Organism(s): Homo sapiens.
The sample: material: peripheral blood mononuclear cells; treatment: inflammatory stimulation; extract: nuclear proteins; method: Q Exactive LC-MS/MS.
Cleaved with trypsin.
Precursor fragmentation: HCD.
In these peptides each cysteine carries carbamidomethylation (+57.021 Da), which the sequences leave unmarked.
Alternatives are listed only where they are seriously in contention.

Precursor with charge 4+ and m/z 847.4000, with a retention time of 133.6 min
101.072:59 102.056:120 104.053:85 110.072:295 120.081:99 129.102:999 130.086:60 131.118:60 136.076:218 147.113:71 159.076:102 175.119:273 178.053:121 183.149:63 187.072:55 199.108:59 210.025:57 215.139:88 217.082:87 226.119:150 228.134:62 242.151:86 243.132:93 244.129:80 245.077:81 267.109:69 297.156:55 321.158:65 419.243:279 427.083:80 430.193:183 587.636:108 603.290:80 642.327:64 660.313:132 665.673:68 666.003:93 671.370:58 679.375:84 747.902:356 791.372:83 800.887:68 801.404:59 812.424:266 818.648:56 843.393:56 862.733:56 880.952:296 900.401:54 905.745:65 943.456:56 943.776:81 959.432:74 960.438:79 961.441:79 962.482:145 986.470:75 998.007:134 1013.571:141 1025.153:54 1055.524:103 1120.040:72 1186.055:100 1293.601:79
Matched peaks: y(1) +R 175.119, y(3) +LM 419.243, y(11) 2+ 679.375, y(12) 2+ +H 747.902, y(13) 2+ +E 812.424, y(14) 2+ +H 880.952, y(14) 3+ 587.636, y(15) 2+ +Y 962.482, y(16) 2+ +A 998.007, y(16) 3+ 665.673, y(17) 2+ +D 1055.524, y(18) 2+ +E 1120.040, y(21) 2+ +SEM 1293.601, y(21) 3+ 862.733, y(22) 3+ +E 905.745, y(23) 3+ +L 943.456, b(2) +DA 187.072, b(4) +KD 430.193, b(6) +KL 671.370, y(6)-NH3 801.404, b(3)-H2O 297.156, a(2) 159.076, int. LE-CO 215.139, int. ES 217.082, int. NL 228.134, int. LE 243.132, int. KD 244.129, int. ED 245.077, int. HE 267.109, Imm-Q 101.072, Imm-E 102.056, Imm-M 104.053, Imm-H 110.072, Imm-Y 136.076, y(16) 3+ isotope 666.003
Suggested sequence: DAKDKLESEMEDAYHEHQANLLRQDLMR selected as M+1, good
Modified residues: none | Elemental formula: C141H225N43O50S2 | Calculated monoisotopic mass: 3384.5827 Da | Intensity explained: 57% | Bonds covered: 15 of 27 | Species: Homo sapiens | Precursor neutral mass: 3385.571 Da (M+1 peak)